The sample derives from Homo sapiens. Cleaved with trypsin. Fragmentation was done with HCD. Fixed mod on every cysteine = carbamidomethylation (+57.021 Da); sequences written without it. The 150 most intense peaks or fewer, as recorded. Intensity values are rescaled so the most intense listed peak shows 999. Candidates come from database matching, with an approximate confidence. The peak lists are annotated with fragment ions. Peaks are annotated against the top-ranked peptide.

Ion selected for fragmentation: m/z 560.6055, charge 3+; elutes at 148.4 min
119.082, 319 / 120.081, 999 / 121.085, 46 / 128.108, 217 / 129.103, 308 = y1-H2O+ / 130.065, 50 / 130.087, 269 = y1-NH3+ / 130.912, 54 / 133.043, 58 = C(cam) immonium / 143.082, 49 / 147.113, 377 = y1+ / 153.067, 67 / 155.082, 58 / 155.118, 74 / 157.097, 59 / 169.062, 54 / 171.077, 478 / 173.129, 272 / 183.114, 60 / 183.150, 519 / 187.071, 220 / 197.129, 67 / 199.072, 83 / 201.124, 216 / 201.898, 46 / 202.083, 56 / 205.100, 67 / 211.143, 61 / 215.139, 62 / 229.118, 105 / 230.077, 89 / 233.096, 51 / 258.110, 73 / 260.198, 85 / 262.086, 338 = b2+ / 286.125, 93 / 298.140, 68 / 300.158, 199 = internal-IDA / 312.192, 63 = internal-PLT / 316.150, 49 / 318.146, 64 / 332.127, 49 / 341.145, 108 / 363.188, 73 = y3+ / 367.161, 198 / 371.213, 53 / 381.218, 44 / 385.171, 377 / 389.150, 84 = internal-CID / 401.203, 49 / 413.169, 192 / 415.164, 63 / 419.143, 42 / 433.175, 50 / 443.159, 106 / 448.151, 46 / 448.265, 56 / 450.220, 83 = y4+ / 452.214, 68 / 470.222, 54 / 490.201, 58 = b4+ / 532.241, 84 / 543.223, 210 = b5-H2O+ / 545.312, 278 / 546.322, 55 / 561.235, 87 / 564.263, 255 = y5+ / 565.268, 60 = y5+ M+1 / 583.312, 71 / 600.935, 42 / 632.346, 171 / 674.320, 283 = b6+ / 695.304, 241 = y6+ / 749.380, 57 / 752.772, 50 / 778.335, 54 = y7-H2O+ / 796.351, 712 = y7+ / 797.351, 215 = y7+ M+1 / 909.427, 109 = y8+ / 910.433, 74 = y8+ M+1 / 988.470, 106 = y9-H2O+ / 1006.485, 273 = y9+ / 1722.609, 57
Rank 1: TCIDALPLTMNSSEK
Probability: 99%
PTMs: only the fixed ones | Formula: C69H118N18O26S2 | Calculated mass: 1678.7906 Da | Precursor mass error: +2.4 ppm | Matched intensity: 38% | Bonds covered: 10 of 14 | Taxon: Homo sapiens | Order taken from the database: T1-C2, I3-D4, A5-L6, S13-E14